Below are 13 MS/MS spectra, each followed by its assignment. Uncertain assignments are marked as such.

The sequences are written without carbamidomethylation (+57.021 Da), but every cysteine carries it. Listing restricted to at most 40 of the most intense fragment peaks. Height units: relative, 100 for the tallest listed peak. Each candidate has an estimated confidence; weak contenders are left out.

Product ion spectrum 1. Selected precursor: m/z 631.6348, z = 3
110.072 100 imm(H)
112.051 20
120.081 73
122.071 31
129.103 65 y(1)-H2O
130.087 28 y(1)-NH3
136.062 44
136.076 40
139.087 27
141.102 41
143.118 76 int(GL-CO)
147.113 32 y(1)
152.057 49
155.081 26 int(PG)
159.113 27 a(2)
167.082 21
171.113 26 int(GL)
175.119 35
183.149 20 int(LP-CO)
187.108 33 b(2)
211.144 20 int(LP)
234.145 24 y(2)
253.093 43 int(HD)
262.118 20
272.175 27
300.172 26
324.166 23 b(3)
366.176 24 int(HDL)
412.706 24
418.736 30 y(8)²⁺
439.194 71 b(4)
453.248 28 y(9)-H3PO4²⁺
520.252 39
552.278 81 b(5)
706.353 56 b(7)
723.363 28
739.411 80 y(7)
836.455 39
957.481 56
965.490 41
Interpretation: SVHDLPGPSS(+79.97)PPGLTHSK (95%)

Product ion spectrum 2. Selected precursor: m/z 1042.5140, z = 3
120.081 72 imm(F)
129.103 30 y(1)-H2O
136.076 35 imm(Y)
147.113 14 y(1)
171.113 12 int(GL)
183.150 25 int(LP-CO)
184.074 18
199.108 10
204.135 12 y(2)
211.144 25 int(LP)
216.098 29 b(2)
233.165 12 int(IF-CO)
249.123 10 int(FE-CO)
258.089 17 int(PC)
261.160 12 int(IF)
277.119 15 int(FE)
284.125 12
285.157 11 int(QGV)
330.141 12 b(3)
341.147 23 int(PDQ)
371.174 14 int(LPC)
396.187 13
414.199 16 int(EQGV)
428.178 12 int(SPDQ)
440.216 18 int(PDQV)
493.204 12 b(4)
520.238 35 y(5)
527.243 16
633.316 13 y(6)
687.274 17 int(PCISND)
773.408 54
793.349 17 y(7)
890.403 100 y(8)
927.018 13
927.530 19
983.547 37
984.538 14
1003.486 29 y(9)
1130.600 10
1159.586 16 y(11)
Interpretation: TNNYFGLSPDQVIIFEQGVLPCISNDGK (90%)

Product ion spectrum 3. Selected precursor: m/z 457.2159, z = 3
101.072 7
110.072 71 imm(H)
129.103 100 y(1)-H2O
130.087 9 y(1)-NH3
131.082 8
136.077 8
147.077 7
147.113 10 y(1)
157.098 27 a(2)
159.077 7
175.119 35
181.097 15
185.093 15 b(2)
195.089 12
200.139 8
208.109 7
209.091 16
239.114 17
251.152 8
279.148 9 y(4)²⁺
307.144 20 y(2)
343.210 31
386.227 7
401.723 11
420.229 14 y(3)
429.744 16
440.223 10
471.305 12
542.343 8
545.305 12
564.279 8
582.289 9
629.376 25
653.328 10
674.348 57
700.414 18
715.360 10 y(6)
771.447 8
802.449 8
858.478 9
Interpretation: SPTHTMSAHLCK (99%)

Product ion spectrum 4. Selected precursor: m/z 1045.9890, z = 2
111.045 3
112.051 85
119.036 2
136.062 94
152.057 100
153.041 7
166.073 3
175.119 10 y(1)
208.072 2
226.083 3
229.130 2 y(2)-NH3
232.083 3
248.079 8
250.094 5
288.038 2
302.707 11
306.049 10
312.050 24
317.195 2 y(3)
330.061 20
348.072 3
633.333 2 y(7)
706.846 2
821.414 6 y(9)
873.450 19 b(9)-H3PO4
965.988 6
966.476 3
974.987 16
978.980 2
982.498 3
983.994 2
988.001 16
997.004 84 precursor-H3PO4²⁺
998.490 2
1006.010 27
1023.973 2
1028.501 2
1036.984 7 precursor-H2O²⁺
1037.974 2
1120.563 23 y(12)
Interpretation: TSTTGVSRT(+79.97)PTTTSSAASAAR (50%) / T(+79.97)STTGVSRTPTTTSSAASAAR (10%) / TS(+79.97)TTGVSRTPTTTSSAASAAR (10%) / TSTTGVS(+79.97)RTPTTTSSAASAAR (5%)
The fragments leave the site open.

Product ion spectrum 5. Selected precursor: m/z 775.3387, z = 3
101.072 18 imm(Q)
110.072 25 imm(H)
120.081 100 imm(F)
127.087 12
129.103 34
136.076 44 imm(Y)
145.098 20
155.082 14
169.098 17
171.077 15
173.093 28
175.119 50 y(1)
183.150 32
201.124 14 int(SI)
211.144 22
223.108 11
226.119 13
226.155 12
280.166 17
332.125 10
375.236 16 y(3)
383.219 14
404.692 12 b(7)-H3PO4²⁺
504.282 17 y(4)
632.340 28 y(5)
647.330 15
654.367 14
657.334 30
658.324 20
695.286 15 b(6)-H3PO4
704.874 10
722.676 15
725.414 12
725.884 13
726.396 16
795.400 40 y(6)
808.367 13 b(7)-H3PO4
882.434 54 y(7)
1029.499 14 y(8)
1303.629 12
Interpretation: YTHS(+79.97)HSISTSNFSYQETVR (45%) / YTHSHS(+79.97)ISTSNFSYQETVR (30%) / YT(+79.97)HSHSISTSNFSYQETVR (20%)
The fragments leave the site open.

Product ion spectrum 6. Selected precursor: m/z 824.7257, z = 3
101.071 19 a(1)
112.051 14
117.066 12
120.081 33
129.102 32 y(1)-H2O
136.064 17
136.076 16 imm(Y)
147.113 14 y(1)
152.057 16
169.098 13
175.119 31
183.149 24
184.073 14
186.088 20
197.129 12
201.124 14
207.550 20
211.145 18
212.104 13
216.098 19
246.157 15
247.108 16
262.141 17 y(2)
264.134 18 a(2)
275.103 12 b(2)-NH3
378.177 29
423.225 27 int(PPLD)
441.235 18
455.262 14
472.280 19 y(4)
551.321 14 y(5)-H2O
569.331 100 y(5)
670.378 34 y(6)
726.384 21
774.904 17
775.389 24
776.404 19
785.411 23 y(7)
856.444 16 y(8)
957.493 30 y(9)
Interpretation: QYGS(+79.97)PLSSSSLSQLTADTPPLDK (50%) / QYGSPLSSSSLS(+79.97)QLTADTPPLDK (10%) / QYGSPLS(+79.97)SSSLSQLTADTPPLDK (5%) / QYGSPLSSSS(+79.97)LSQLTADTPPLDK (5%)
The fragments leave the site open.

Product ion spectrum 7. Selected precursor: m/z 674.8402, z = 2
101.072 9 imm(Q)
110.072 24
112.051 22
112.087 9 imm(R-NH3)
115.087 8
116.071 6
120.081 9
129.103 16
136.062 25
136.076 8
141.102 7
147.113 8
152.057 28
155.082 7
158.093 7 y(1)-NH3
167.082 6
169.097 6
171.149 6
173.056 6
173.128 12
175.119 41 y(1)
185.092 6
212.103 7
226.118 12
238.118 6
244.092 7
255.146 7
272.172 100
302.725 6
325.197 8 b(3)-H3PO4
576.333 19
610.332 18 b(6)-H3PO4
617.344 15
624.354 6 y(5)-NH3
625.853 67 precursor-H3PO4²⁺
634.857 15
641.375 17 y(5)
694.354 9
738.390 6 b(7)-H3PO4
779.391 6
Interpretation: RVS(+79.97)GLDQPLQR (90%)

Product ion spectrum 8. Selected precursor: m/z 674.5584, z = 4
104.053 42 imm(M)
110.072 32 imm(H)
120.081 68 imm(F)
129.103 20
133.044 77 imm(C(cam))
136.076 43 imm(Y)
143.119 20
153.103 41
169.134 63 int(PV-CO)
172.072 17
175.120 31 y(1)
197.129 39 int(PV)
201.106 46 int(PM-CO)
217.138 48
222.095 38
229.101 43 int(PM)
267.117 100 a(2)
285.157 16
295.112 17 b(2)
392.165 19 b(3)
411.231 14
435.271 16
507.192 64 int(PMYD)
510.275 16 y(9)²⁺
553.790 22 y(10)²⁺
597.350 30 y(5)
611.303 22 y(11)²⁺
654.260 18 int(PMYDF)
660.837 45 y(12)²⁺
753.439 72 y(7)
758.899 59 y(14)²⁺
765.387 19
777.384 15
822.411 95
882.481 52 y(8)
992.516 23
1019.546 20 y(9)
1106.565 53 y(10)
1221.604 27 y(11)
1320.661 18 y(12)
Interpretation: MYPMYDFACPVVDSHEGVTHALR (99%)

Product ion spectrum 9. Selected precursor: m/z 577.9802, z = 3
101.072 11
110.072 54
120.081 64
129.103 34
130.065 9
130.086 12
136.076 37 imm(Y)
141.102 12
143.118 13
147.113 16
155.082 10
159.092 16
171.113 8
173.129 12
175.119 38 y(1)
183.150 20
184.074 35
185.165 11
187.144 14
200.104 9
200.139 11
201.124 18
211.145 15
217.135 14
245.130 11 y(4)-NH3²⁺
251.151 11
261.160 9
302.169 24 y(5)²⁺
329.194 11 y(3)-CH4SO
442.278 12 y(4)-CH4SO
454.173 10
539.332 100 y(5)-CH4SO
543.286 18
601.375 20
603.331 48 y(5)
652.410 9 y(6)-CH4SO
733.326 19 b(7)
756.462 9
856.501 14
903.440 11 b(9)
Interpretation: YPNGMAVLGLLPLAM(+15.99)R (90%)

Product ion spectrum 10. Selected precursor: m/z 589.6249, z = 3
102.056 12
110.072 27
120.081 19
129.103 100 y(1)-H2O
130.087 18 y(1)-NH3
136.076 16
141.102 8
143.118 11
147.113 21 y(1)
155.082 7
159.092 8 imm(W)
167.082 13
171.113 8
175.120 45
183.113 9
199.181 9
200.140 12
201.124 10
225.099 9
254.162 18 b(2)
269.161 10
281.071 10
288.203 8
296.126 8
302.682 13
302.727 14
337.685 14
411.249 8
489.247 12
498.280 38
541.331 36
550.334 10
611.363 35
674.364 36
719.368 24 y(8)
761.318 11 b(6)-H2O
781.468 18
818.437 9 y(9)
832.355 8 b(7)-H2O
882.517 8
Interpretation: RPT(+79.97)WASAVVGGGDASKK (65%) / RPTWAS(+79.97)AVVGGGDASKK (20%)
The fragments leave the site open.

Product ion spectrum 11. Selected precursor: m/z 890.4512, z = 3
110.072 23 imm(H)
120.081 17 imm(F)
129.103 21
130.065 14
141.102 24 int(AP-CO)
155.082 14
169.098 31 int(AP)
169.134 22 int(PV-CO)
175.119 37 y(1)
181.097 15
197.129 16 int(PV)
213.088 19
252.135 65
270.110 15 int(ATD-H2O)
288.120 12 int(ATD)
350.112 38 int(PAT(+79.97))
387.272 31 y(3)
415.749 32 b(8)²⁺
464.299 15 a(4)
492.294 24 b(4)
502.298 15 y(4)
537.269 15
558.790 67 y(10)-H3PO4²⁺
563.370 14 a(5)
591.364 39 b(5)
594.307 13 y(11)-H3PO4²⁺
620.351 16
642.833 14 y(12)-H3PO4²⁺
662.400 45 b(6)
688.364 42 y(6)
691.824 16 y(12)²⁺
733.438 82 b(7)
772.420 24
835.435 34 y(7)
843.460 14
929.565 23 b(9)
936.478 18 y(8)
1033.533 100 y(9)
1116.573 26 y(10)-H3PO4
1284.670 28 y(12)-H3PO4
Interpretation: ILQHVAAPVATDAPAT(+79.97)PTFGEDLVR (99%)

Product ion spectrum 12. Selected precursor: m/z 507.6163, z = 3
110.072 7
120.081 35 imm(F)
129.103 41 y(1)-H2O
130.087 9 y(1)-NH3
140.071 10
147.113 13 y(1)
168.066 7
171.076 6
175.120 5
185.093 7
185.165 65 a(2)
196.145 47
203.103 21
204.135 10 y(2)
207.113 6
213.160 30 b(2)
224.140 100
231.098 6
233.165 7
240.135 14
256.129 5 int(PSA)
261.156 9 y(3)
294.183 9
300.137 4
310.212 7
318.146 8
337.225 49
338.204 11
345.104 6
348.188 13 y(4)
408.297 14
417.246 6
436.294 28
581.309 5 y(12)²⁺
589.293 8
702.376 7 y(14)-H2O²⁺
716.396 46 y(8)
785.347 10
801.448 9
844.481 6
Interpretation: VLFSTEKPSALSGGK (99%)

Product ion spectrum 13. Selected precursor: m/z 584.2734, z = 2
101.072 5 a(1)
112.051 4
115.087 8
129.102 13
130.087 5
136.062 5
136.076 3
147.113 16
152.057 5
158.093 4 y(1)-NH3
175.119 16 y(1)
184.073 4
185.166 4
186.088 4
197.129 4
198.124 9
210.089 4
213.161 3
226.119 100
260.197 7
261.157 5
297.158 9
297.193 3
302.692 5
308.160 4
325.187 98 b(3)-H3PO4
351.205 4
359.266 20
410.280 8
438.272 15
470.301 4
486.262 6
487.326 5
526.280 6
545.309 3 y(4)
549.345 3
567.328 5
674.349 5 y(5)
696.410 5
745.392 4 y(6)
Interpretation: QLT(+79.97)AEELQR (99%)

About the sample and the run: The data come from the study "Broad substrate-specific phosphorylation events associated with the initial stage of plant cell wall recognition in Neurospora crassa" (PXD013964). The origin of the sample is Neurospora crassa. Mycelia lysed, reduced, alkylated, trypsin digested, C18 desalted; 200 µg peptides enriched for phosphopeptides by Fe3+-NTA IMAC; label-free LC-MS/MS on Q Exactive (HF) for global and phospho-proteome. Protein digestion was performed with trypsin.